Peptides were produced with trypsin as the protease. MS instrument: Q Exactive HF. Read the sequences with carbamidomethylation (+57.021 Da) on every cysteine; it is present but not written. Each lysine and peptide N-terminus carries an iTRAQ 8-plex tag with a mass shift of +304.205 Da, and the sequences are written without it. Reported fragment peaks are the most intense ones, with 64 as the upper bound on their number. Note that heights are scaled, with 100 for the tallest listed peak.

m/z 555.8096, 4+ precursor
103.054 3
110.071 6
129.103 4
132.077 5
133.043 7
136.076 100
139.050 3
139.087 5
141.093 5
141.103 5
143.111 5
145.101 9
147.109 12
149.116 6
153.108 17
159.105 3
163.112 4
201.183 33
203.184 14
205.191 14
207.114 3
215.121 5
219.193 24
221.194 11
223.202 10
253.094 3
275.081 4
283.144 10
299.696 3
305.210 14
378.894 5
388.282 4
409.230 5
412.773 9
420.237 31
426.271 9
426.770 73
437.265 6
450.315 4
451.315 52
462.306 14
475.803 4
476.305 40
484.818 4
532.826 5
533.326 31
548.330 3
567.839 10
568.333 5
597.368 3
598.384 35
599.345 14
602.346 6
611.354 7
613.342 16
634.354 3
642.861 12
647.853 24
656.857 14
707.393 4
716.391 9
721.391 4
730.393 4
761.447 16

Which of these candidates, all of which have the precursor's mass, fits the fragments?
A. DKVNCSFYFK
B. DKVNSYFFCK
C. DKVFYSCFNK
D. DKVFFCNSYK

Option A: DKVNCSFYFK. b and y ion matches: 11 for A, 6 for B, 4 for C and 4 for D.

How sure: 0.99
Interpreted peaks: 133.043 is imm C(cam); 136.076 is imm Y; 275.081 is int NC; 299.696 is y2++; 305.210 is intact tag; 420.237 is b1; 426.770 is b2++; 451.315 is y1; 476.305 is b3++; 533.326 is b4++; 598.384 is y2; 613.342 is b5++; 647.853 is b6-H2O++; 656.857 is b6++; 721.391 is b7-H2O++; 730.393 is b7++; 761.447 is y3